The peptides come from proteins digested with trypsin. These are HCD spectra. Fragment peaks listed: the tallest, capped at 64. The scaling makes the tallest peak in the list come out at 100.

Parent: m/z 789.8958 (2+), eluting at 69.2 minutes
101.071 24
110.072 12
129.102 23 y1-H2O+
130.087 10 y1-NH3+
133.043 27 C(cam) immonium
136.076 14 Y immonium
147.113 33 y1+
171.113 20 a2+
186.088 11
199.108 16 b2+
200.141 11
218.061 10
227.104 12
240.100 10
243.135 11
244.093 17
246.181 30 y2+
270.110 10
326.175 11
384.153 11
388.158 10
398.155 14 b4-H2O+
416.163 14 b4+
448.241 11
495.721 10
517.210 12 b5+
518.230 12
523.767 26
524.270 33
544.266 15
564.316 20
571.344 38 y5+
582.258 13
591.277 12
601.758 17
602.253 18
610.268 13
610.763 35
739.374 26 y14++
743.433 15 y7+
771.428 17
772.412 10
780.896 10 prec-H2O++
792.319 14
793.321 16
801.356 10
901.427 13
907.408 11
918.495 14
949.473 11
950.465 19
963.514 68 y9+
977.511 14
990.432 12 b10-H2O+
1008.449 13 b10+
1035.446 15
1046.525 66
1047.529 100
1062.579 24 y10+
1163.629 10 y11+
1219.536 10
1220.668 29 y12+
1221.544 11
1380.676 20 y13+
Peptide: TPC[+57.0215]GTVGYTAPEVVK
P(correct): 99%
PTMs: carbamidomethylation on C3
Molecular formula: C69H111N17O23S
Calculated mass: 1577.7759 Da
Mass error: +0.7 ppm
Intensity explained: 39%
Backbone bonds with an ion: 10 of 14
Measured neutral mass: 1577.777 Da
Order not fixed by the main ion series: G7-Y8, T9-A10, P11-V13